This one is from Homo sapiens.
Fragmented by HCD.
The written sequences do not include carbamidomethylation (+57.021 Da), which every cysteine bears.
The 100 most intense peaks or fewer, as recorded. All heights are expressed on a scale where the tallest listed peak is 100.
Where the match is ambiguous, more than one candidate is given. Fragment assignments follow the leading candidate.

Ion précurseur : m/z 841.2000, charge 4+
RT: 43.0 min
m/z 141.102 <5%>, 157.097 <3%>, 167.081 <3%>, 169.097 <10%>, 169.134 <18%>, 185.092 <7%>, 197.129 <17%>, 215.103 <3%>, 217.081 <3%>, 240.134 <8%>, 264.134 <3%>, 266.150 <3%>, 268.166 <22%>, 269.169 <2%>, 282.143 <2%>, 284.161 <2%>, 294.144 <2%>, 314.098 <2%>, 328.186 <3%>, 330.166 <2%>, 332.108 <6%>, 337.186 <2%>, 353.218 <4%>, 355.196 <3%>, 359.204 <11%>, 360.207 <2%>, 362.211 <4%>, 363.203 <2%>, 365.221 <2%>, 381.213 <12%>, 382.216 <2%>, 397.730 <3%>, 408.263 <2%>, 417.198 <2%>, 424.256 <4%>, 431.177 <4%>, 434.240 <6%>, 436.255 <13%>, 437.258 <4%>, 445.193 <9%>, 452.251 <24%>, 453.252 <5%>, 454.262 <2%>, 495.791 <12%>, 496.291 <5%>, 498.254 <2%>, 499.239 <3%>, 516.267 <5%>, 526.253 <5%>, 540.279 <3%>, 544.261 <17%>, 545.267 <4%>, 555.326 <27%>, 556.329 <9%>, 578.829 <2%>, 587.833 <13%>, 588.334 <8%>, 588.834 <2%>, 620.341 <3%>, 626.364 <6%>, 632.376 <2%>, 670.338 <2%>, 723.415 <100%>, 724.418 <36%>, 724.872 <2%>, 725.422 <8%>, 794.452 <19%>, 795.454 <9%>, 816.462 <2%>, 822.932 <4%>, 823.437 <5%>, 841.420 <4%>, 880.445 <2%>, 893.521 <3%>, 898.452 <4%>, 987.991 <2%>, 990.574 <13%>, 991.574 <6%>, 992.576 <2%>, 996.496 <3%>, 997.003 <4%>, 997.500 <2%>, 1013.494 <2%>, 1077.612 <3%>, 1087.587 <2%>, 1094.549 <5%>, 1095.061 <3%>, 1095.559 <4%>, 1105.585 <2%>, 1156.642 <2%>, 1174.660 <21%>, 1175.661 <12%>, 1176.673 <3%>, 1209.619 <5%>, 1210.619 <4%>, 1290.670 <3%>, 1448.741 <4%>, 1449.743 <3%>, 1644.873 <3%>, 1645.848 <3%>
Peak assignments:
359.204: y3 +PSR
555.326: y5 +PV
626.364: y6 +A
723.415: y7 +P
362.211: y7^2+
794.452: y8 +A
397.730: y8^2+
893.521: y9 +V
990.574: y10 +P
495.791: y10^2+
1077.612: y11 +S
1174.660: y12 +P
587.833: y12^2+
215.103: b2 +VD
431.177: b4 +TD
544.261: b5 +L
898.452: b9
996.496: b20^2+
1156.642: y12-H2O
578.829: y12-H2O^2+
526.253: b5-H2O
880.445: b9-H2O
987.991: b20-NH3^2+
516.267: a5
141.102: int PA-CO
157.097: int PS-CO
167.081: int PS-H2O
169.097: int PA
169.134: int PV-CO
185.092: int PS
197.129: int PV
217.081: int DT
240.134: int PAA
264.134: int PSP-H2O
266.150: int PAP
268.166: int LPG
282.143: int PSP
284.161: int VPS
314.098: int DTD-H2O
330.166: int TDL
332.108: int DTD
337.186: int PAAP
355.196: int EKP
365.221: int PVPA
381.213: int PVPS
436.255: int PVPAA
445.193: int DTDL
452.251: int PSPVA
540.279: int PGSLGQ
269.169: int LPG isotope
360.207: y3 isotope
382.216: int PVPS isotope
437.258: int PVPAA isotope
453.252: int PSPVA isotope
496.291: y10^2+ isotope
545.267: b5 isotope
556.329: y5 isotope
588.334: y12^2+ isotope
588.834: y12^2+ 2nd isotope
724.418: y7 isotope
725.422: y7 2nd isotope
795.454: y8 isotope
991.574: y10 isotope
992.576: y10 2nd isotope
997.003: b20^2+ isotope
997.500: b20^2+ 2nd isotope
1175.661: y12 isotope
1176.673: y12 2nd isotope
Putative peptide: VDTDLPGSLGQSEEKPVPAAPVPSPVAPAPVPSR, probability 99%
Monoisotopic mass: 3360.7565 Da
Precursor error: +4.3 ppm
Share of listed intensity explained: 85%
From protein: Jupiter microtubule associated homolog 1 (JPT1, Q9UK76)
Precursor neutral mass: 3360.771 Da